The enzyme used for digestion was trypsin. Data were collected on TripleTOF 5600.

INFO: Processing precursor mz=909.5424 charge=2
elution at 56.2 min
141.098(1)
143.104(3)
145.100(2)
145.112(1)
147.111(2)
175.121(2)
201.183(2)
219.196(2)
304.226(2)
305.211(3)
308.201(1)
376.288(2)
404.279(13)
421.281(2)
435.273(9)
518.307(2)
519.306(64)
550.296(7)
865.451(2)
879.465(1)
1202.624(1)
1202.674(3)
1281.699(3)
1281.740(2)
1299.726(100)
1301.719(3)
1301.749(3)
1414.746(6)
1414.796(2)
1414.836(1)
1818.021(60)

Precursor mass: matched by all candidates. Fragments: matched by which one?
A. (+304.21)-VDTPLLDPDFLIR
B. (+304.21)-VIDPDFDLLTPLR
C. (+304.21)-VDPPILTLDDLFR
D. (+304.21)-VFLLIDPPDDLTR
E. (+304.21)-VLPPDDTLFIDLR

C, (+304.21)-VDPPILTLDDLFR.

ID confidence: 99%
Assigned peaks: 175.12 -> y1, 305.21 -> whole tag, 376.29 -> a1, 404.28 -> b1, 421.28 -> internal PPIL, 435.27 -> y3, 519.31 -> b2, 550.30 -> y4, 1202.67 -> y10, 1299.73 -> y11, 1414.75 -> y12, 1818.02 -> precursor